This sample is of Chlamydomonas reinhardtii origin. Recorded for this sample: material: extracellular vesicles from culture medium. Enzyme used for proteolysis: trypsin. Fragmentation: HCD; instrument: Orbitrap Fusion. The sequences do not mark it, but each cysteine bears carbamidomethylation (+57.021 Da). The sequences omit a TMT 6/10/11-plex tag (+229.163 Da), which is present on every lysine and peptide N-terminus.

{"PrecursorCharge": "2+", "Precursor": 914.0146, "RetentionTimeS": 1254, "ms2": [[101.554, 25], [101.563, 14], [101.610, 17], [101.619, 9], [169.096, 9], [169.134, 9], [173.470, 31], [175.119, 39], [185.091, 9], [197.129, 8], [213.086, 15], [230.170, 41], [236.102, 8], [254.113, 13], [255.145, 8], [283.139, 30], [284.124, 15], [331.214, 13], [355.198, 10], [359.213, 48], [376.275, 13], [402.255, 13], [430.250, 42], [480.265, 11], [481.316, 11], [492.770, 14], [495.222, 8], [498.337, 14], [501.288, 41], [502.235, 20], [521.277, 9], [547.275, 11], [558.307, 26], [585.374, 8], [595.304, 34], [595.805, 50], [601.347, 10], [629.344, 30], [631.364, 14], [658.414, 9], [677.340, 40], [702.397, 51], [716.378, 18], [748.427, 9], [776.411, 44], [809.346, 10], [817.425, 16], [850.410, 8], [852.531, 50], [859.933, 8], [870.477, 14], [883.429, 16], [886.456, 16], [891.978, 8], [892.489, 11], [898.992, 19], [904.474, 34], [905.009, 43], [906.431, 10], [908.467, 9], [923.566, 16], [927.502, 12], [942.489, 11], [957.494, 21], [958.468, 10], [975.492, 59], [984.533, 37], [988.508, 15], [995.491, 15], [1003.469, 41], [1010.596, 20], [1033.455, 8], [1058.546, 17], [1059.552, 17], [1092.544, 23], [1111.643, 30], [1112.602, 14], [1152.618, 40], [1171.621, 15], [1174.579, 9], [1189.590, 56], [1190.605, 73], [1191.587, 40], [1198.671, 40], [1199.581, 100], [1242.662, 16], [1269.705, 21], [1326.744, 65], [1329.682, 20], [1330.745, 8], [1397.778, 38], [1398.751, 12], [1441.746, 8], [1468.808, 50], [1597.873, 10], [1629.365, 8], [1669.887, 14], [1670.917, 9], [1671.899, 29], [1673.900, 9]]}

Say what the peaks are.
175.119: y1 +R | 498.337: y4 +PLL | 585.374: y5 +S | 852.531: y8 +PVA | 923.566: y9 +A | 1010.596: y10 +S | 1111.643: y11 +T | 1198.671: y12 +S | 1269.705: y13 +A | 1326.744: y14 +G | 1397.778: y15 +A | 1468.808: y16 +A | 359.213: b1 +E | 430.250: b2 +A | 501.288: b3 +A | 558.307: b4 +G | 629.344: b5 +A | 716.378: b6 +S | 817.425: b7 +T | 975.492: b9 +SA | 1171.621: b11 +PV | 1242.662: b12 +A | 1329.682: b13 +S | 481.316: y4-NH3 | 886.456: b8-H2O | 957.494: b9-H2O | 331.214: a1 | 402.255: a2 | 601.347: a5 | 905.009: precursor-H2O^2 | 355.198: int(SAPV) | 230.170: tag ion

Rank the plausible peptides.
1) EAAGASTSAPVASPLLR, almost certain, 99%

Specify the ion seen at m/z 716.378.
m/z 716.378 represents b6, namely the first 6 residues (EAAGAS), charge 1+.

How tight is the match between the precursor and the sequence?
The expected m/z is 914.0123, making the error +2.5 ppm.

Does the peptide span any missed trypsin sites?
Zero missed sites.

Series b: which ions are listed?
b1, b2, b3, b4, b5, b6, b7, b9, b11, b12 and b13.